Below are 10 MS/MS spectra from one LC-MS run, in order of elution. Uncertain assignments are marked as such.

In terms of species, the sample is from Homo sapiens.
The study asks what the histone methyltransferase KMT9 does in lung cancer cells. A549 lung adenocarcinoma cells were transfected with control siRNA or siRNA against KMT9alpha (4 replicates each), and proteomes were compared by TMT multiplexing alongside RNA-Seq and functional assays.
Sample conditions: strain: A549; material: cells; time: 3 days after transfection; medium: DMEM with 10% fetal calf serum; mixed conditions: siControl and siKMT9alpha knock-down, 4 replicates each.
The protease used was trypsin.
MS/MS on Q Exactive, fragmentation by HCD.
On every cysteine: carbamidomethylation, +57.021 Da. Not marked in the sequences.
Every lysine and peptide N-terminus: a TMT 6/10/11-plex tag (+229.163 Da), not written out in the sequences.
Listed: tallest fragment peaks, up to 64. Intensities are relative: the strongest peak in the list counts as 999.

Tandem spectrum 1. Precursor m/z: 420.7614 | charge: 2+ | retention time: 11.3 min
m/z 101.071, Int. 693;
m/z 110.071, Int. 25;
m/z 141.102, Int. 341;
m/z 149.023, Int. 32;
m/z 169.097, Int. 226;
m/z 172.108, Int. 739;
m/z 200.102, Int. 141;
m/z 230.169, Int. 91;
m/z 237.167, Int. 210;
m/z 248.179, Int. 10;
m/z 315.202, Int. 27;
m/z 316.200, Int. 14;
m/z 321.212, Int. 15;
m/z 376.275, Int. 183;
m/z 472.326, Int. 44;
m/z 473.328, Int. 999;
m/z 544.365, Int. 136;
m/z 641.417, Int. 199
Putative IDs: unknown

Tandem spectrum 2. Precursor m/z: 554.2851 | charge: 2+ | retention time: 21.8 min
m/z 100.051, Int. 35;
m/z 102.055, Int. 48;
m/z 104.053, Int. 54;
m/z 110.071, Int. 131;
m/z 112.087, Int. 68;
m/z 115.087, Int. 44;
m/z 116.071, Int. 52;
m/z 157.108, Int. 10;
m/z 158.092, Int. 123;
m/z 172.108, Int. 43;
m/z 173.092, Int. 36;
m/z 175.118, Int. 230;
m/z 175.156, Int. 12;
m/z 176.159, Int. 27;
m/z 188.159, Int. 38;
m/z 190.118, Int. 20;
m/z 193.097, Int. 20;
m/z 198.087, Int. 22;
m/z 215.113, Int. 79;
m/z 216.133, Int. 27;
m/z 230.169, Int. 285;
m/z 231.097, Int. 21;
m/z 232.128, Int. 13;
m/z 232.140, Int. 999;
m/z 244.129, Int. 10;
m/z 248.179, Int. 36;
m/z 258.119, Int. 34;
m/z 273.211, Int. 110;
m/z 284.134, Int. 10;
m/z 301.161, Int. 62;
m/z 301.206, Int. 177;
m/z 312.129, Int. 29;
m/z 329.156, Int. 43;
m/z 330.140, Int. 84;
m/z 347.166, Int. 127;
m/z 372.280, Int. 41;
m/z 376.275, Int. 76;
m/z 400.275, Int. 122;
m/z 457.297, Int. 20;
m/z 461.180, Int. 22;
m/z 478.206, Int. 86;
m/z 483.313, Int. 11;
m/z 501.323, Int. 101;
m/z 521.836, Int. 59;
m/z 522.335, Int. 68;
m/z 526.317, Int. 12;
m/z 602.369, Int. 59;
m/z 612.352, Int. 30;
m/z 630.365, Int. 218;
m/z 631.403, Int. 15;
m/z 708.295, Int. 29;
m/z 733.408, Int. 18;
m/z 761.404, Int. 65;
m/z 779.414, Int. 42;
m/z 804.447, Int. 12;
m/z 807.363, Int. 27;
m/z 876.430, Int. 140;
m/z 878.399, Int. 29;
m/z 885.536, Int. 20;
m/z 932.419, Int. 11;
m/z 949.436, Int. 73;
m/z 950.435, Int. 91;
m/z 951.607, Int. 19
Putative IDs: no peptide assigned

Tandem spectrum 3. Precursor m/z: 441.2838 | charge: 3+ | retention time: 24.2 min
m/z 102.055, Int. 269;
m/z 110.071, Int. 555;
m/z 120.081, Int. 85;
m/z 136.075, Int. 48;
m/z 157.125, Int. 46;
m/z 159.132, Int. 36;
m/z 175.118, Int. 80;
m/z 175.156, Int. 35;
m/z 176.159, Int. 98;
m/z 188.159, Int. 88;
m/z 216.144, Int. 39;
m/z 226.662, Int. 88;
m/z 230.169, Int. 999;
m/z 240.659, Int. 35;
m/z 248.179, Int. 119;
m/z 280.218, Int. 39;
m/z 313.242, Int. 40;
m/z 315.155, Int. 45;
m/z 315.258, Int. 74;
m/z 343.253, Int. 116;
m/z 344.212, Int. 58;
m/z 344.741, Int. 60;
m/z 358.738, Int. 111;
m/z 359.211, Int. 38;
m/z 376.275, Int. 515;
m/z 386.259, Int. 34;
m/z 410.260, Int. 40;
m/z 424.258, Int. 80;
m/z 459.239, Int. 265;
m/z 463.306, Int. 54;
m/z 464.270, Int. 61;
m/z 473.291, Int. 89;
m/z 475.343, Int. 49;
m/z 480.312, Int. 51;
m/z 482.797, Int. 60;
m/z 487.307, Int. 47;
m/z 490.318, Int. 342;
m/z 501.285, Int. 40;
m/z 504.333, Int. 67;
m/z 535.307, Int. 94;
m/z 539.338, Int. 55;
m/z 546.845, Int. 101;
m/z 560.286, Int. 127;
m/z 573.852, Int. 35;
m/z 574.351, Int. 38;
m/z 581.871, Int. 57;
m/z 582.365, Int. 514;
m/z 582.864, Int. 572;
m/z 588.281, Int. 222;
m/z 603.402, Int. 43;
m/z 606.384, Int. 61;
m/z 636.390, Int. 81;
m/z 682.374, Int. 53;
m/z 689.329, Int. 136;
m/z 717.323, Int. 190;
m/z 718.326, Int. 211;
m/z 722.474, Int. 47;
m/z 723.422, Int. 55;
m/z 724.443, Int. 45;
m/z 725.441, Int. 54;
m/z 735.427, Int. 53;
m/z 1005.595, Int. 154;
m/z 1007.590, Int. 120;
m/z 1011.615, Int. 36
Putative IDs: unassigned

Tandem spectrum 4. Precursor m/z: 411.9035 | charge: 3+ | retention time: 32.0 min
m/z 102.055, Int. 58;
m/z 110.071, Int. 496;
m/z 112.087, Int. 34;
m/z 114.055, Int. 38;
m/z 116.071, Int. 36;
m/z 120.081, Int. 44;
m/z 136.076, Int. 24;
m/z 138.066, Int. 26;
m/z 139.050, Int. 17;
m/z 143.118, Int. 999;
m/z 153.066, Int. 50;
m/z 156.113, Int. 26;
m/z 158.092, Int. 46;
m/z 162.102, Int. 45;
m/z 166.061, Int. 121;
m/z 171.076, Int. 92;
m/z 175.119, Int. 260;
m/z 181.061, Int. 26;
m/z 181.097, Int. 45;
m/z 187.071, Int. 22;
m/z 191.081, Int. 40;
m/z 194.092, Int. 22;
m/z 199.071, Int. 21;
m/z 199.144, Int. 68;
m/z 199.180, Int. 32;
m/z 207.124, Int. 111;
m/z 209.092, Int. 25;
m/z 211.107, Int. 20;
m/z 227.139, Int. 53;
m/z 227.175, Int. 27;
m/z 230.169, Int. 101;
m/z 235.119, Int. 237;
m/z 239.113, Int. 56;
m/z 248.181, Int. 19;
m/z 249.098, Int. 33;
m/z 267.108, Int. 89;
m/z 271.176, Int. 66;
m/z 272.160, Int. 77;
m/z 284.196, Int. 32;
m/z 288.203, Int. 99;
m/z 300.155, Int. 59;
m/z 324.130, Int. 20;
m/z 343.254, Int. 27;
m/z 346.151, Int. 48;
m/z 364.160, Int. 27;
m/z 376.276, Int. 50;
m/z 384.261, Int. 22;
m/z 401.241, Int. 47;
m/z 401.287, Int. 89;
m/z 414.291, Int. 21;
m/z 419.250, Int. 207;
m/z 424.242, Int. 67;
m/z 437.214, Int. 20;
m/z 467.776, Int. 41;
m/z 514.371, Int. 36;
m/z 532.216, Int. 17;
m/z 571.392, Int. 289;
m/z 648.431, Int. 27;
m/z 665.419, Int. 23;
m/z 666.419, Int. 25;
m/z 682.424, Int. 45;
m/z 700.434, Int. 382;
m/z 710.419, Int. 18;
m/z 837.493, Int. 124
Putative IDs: none found

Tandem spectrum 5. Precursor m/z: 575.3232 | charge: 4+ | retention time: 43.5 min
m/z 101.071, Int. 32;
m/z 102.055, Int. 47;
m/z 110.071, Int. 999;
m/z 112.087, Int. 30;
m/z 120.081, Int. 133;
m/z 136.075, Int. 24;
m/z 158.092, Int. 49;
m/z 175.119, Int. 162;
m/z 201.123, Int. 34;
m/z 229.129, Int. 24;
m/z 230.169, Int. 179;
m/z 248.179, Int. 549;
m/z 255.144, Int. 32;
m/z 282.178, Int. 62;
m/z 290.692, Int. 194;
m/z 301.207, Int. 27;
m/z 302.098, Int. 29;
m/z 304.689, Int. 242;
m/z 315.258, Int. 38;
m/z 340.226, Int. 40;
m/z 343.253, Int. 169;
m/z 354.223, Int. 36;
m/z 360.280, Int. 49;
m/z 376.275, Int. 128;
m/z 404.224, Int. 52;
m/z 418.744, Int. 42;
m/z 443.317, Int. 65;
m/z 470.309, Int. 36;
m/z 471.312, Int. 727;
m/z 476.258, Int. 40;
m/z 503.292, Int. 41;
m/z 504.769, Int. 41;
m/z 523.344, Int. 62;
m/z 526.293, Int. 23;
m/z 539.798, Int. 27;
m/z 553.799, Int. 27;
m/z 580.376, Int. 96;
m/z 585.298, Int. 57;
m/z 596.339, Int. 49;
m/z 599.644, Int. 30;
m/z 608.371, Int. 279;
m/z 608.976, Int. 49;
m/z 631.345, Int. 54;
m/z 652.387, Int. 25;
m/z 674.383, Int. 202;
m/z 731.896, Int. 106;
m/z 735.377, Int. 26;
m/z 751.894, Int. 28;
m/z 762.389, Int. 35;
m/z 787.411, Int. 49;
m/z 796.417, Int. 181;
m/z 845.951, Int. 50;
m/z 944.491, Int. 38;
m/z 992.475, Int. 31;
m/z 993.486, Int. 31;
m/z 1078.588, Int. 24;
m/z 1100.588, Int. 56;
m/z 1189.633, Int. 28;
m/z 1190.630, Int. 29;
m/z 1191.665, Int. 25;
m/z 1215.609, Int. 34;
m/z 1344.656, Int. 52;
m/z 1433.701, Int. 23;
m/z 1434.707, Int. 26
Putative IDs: no confident match

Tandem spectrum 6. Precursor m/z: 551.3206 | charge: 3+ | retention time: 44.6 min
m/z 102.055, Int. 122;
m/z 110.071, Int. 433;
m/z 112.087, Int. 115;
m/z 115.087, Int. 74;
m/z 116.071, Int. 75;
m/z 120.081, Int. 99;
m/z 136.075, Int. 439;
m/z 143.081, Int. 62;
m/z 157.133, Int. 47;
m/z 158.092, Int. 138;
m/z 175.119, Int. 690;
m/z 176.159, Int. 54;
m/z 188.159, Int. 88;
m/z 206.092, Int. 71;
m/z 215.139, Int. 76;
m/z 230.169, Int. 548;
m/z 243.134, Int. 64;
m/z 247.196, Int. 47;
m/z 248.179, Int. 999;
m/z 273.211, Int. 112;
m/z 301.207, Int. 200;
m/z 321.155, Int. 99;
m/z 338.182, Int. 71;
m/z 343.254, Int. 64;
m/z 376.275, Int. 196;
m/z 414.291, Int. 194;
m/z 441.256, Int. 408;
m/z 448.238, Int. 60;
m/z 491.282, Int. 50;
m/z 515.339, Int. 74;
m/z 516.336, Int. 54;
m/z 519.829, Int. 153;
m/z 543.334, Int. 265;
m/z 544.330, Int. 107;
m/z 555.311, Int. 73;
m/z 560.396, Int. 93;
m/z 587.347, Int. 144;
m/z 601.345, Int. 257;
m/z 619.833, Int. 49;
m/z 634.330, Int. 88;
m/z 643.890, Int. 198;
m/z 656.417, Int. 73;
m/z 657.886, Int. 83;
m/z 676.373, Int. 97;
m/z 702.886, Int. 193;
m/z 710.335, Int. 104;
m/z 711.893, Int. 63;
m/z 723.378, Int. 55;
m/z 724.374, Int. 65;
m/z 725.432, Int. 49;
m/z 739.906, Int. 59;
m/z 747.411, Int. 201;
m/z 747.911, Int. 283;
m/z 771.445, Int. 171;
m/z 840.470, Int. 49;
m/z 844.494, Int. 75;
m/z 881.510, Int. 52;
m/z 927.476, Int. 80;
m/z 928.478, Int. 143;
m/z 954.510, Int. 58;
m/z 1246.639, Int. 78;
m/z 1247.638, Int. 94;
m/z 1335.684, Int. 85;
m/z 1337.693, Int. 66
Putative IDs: no reliable match

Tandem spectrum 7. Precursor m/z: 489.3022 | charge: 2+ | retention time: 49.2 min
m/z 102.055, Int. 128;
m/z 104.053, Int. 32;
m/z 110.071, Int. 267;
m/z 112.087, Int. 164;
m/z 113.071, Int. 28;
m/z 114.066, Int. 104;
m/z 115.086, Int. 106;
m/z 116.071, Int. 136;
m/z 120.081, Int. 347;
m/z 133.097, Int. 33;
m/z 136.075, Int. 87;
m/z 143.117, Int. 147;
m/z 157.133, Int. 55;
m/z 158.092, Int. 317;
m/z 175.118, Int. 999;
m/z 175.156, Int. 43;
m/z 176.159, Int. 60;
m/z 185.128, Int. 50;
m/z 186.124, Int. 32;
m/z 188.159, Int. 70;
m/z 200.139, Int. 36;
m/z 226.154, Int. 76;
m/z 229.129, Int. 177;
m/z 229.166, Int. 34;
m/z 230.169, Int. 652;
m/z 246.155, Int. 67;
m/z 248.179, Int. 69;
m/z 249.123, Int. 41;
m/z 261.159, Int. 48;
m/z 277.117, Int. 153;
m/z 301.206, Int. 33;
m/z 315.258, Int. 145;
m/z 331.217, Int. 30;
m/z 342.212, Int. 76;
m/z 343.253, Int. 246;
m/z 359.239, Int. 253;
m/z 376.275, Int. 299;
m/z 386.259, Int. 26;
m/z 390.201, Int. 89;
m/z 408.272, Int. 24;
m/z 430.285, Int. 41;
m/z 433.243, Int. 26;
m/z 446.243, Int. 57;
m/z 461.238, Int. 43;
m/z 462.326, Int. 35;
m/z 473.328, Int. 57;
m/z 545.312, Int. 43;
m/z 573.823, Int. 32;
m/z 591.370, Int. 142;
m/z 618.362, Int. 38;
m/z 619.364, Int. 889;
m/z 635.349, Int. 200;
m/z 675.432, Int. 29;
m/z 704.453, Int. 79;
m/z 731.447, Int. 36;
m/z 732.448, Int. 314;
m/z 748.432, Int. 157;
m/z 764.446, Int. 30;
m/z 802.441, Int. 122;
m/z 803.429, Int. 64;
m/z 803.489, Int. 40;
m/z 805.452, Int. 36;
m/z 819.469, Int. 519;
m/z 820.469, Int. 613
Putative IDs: none found

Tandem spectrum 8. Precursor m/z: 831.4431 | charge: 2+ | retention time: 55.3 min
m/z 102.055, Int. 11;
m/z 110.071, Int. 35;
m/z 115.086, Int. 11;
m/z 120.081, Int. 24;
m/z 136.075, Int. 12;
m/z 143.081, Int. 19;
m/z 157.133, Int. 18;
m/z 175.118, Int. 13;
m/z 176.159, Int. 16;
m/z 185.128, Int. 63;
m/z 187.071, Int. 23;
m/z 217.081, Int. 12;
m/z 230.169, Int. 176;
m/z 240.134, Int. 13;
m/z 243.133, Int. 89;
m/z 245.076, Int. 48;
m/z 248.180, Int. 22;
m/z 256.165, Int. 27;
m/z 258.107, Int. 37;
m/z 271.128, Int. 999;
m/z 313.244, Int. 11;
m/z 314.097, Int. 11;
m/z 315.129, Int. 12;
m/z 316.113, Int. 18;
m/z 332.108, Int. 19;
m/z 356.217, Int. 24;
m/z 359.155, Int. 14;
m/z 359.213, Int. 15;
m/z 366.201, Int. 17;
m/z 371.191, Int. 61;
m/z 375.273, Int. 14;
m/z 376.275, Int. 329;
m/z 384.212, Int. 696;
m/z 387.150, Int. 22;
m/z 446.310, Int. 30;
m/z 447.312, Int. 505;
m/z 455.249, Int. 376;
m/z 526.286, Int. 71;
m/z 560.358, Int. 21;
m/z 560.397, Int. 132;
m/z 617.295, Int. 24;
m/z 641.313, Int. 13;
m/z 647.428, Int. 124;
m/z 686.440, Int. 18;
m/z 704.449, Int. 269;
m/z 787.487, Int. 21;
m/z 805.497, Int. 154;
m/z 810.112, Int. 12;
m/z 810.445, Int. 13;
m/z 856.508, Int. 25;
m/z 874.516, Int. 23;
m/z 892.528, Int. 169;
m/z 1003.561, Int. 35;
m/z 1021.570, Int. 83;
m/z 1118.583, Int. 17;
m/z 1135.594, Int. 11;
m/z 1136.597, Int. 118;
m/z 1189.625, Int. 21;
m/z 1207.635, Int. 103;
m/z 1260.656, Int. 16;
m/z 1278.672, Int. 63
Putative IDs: none found

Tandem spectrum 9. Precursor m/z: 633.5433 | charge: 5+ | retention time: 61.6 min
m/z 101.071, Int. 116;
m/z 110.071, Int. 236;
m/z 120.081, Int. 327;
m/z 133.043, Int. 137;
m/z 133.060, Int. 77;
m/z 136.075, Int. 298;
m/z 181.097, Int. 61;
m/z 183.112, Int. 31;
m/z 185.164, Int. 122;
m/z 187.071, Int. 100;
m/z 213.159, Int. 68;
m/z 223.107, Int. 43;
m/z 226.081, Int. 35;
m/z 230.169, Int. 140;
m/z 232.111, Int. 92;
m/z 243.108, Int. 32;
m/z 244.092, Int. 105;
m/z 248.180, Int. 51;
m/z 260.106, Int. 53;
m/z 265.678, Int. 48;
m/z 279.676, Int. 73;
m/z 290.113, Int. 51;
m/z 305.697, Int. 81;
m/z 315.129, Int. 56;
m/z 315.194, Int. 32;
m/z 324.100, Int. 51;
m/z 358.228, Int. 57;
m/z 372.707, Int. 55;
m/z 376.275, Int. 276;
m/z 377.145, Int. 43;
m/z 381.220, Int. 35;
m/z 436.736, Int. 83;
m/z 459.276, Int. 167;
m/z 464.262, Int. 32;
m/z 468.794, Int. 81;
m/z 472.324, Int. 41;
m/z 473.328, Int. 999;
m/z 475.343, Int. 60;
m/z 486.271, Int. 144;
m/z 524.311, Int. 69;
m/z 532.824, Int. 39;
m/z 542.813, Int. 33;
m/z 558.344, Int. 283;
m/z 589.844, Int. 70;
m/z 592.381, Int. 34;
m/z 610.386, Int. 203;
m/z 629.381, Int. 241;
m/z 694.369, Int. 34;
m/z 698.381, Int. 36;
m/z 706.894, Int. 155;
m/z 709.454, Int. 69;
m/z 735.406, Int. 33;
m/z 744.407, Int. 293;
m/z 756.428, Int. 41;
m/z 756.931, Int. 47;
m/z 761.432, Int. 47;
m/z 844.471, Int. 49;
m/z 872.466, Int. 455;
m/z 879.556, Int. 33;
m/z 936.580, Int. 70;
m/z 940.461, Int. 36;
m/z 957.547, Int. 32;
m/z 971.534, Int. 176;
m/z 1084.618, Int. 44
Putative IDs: no reliable match

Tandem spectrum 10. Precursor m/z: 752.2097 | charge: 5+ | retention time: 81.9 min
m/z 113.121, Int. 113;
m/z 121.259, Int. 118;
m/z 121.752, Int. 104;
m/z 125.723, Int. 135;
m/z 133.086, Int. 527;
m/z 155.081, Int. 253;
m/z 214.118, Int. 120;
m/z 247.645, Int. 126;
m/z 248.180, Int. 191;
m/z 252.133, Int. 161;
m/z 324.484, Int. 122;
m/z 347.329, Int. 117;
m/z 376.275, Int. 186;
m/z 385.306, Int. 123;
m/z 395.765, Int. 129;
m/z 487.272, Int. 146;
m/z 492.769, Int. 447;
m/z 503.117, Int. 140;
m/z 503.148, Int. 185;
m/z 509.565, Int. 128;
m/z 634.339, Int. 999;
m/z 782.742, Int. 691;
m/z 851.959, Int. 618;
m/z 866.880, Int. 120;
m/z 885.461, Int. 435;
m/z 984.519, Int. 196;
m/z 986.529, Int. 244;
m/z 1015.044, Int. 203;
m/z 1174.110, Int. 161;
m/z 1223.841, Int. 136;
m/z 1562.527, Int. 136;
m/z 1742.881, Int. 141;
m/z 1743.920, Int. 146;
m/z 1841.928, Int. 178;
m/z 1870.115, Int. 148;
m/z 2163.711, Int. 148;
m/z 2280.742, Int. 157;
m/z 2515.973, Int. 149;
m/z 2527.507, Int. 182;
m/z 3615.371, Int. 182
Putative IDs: unidentified